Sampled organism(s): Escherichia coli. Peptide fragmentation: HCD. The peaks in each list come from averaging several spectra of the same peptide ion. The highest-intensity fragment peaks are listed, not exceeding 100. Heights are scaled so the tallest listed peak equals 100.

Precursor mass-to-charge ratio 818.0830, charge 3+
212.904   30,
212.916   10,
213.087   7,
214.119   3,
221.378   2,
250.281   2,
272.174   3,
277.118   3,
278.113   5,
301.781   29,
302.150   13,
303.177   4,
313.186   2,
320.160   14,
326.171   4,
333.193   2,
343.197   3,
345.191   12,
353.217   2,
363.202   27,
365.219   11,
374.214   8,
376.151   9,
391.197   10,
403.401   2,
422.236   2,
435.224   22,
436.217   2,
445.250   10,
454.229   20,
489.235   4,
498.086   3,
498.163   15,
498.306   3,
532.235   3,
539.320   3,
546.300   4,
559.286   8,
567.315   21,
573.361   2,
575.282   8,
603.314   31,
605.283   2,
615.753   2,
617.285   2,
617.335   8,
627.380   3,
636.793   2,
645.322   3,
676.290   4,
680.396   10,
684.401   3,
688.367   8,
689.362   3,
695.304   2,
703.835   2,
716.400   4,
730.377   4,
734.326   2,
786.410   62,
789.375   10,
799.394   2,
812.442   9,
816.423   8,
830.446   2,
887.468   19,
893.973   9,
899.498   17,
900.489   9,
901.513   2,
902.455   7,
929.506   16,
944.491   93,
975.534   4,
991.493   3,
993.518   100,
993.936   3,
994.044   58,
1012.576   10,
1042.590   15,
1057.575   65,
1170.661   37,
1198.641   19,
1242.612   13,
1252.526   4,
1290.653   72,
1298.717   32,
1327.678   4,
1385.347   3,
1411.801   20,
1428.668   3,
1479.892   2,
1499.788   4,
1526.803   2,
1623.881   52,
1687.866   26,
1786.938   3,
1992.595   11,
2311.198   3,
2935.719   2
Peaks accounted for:
- 303.177: y(3)
- 374.214: y(4)
- 445.250: y(5)
- 546.300: y(6)
- 617.335: y(7)
- 716.400: y(8)
- 830.446: y(9)
- 887.468: y(10)
- 944.491: y(11)
- 1057.575: y(12)
- 1170.661: y(13)
- 1298.717: y(14)
- 1411.801: y(15)
- 1623.881: y(17)
- 812.442: y(17)^2
- 1786.938: y(18)
- 893.973: y(18)^2
- 213.087: b(2)-H3PO4
- 326.171: internal-PDL
- 343.197: internal-VATA
- 363.202: internal-AKY
- 376.151: internal-YPD
- 454.229: internal-PDLQ
- 489.235: internal-YPDL
- 567.315: internal-PDLQI
- 680.396: internal-PDLQII
Top hit: ET[+79.9663]RAKYPDLQIIGGNVATAAGAR
Confidence: leaning, 70%
Close rivals: ETRAKY[+79.9663]PDLQIIGGNVATAAGAR [doubtful, 30%]